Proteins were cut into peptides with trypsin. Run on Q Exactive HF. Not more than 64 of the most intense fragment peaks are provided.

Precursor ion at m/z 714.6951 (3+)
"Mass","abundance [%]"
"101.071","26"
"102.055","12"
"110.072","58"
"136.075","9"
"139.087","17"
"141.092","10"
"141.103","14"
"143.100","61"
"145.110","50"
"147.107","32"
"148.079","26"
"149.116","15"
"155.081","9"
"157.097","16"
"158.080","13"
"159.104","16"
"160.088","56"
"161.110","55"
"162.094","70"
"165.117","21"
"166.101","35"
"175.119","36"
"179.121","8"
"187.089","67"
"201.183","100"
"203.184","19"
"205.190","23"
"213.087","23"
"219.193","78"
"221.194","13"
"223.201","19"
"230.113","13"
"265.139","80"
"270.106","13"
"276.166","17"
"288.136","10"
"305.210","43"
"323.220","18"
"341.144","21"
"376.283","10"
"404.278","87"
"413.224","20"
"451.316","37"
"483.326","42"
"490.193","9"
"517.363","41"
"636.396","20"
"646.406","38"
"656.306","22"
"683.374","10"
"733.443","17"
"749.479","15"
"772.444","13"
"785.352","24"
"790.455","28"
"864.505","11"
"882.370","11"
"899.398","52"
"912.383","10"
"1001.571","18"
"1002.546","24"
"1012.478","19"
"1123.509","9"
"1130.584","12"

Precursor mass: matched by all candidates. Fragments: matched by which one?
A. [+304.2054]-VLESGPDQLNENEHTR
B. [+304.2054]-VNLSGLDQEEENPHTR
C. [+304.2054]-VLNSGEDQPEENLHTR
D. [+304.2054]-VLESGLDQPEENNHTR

Choose A, [+304.2054]-VLESGPDQLNENEHTR.

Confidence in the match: secure
Ions assigned: {"101.071": "Q immonium", "102.055": "E immonium", "110.072": "H immonium", "175.119": "y1", "270.106": "internal GPD", "276.166": "y2", "305.210": "whole tag", "341.144": "internal PDQ", "376.283": "a1", "404.278": "b1", "413.224": "y3", "517.363": "b2", "646.406": "b3", "656.306": "y5", "733.443": "b4", "772.444": "b5-H2O", "785.352": "y6", "790.455": "b5", "882.370": "y7-NH3", "899.398": "y7", "1002.546": "b7", "1012.478": "y8", "1123.509": "y9-NH3", "1130.584": "b8"}